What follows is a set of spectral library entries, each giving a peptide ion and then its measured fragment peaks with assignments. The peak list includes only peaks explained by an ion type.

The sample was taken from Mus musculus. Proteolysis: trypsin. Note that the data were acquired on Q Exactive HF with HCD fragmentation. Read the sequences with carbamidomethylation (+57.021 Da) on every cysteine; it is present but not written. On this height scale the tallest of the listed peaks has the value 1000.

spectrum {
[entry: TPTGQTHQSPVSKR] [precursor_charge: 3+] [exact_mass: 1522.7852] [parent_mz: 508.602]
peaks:
101.07 | 327 immonium Q
110.07 | 512 immonium H
131.08 | 311 int. TG-CO
159.08 | 297 int. TG
171.11 | 1000 a2
175.12 | 697 y1
199.11 | 713 b2
216.13 | 131 int. SK
390.24 | 144 y3
586.37 | 890 y5
612.82 | 137 y11 2+
663.35 | 260 y12 2+
673.40 | 746 y6
723.34 | 100 b7
801.46 | 390 y7
1039.57 | 117 y9
}
P(correct): 0.99

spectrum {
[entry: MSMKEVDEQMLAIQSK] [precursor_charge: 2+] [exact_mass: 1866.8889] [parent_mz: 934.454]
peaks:
104.05 | 247 immonium M
129.10 | 1000 y1-H2O
147.11 | 150 y1
219.08 | 122 b2
234.14 | 271 y2
260.14 | 195 int. MK
332.11 | 129 b3-H2O
344.19 | 200 y3-H2O
345.18 | 193 y3-NH3
362.20 | 327 y3
475.29 | 283 y4
478.21 | 94 b4
546.33 | 270 y5
589.25 | 114 b5-H2O
607.26 | 257 b5
659.41 | 120 y6
706.33 | 158 b6
759.90 | 99 y13 2+
790.45 | 111 y7
1047.55 | 130 y9
1162.57 | 256 y10
1261.64 | 199 y11
1390.69 | 186 y12
}
P(correct): 0.99